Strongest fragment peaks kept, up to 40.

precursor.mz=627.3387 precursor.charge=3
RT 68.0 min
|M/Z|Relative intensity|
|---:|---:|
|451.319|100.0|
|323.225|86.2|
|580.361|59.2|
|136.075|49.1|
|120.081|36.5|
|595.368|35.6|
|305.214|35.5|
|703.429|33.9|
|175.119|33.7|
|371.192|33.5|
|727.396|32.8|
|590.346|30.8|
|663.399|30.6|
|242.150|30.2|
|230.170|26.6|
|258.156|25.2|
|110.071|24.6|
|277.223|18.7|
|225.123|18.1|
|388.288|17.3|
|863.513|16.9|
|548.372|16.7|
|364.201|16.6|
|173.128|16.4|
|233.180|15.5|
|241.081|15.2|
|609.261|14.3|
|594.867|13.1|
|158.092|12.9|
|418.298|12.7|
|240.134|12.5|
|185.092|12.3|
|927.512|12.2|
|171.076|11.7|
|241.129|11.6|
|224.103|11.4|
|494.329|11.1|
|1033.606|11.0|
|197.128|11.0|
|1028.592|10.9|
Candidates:
  LQEIEGPSVSIM(ox)EK(tmtpro) | favoured
Precursor neutral mass: 1878.994 Da
Peak identities: 225.123: b2-NH3, 242.150: b2, 305.214: intact tag, 364.201: y3^2, 371.192: b3, 451.319: y1, 580.361: y2, 663.399: y3-CH4SO, 727.396: y3, 863.513: y5-CH4SO, 927.512: y5

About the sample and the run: The analysed material came from Homo sapiens. Protease used: trypsin. These are HCD spectra acquired on Orbitrap Exploris 480.